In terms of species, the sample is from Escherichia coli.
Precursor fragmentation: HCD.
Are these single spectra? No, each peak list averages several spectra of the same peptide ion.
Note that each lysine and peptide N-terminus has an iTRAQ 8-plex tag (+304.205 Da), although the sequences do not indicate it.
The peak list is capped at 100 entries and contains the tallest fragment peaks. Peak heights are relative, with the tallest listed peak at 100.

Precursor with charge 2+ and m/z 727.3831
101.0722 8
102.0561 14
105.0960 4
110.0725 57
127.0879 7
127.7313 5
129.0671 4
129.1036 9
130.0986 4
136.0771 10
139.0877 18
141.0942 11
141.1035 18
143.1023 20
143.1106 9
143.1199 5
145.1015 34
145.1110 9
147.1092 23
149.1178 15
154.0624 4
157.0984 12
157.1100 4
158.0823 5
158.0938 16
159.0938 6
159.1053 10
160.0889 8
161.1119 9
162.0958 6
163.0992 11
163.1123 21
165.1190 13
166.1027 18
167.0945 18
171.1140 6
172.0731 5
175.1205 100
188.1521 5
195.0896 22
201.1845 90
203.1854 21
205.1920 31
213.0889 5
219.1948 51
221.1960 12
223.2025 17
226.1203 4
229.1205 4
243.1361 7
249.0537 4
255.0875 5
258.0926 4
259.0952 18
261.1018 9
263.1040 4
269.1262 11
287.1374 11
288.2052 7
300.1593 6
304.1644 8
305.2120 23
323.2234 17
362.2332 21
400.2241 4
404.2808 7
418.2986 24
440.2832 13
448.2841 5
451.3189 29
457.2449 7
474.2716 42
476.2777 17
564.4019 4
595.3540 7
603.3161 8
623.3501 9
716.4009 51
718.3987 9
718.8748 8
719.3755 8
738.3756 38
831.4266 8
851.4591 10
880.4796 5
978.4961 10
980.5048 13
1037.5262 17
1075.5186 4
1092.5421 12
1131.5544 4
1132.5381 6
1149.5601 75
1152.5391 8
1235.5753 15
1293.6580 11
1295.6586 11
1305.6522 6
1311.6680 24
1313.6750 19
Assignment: GNFDLEGLER (almost certain)
Modifications: only the fixed ones | Chemical formula: C56[13C]7H100N17[15N]O21 | Theoretical neutral mass: 1452.7516 Da | Share of listed intensity explained: 32% | Backbone bonds with an ion: 9 of 9 | Residues whose order the peaks leave open: none
Peak assignments: {"102.0561": "Imm-E", "157.1100": "y1-H2O+", "158.0938": "y1-NH3+", "175.1205": "y1+", "287.1374": "y2-NH3+", "300.1593": "internal LEG", "304.1644": "y2+", "305.2120": "cleaved tag", "362.2332": "b1+", "400.2241": "y3-NH3+", "448.2841": "a2+", "457.2449": "y4-NH3+", "474.2716": "y4+", "476.2777": "b2+", "595.3540": "a3+", "603.3161": "y5+", "623.3501": "b3+", "716.4009": "y6+", "718.8748": "prec-NH3++", "719.3755": "prec-NH3++ isotope", "738.3756": "b4+", "831.4266": "y7+", "851.4591": "b5+", "978.4961": "y8+", "980.5048": "b6+", "1037.5262": "b7+", "1075.5186": "y9-NH3+", "1092.5421": "y9+"}